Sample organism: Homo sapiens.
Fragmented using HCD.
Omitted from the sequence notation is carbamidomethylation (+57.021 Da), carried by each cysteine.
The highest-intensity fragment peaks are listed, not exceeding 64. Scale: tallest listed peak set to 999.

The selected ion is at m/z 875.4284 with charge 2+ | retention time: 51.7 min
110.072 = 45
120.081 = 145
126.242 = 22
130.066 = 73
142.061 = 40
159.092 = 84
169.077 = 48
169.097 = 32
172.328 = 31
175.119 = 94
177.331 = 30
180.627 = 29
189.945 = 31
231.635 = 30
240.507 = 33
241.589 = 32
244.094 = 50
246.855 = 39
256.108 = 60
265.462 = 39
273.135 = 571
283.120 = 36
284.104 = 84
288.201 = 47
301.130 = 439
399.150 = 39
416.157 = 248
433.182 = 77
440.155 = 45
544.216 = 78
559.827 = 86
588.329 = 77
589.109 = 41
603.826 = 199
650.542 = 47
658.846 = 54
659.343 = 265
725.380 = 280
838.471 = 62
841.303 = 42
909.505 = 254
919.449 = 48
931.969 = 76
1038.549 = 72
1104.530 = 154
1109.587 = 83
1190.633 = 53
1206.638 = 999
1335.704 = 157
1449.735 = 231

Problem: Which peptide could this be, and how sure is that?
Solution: NWDQPAEAIHNWIR (very strong)

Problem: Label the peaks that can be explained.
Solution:
175.12 → y1
288.20 → y2
588.33 → y4
725.38 → y5
838.47 → y6
909.51 → y7
1038.55 → y8
1109.59 → y9
1206.64 → y10
603.83 → y10²⁺
1449.74 → y12
301.13 → b2
416.16 → b3
544.22 → b4
658.85 → y11-H2O²⁺
659.34 → y11-NH3²⁺
283.12 → b2-H2O
284.10 → b2-NH3
273.14 → a2
169.10 → PA internal
244.09 → DQ internal
110.07 → immonium H
159.09 → immonium W

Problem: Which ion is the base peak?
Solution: The peak at m/z 1206.638 is y10: the last 10 residues (PAEAIHNWIR), charge 1+.

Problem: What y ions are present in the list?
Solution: y1, y2, y4, y5, y6, y7, y8, y9, y10 and y12.

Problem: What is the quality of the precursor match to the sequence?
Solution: The expected m/z is 875.4264, making the error +2.3 ppm.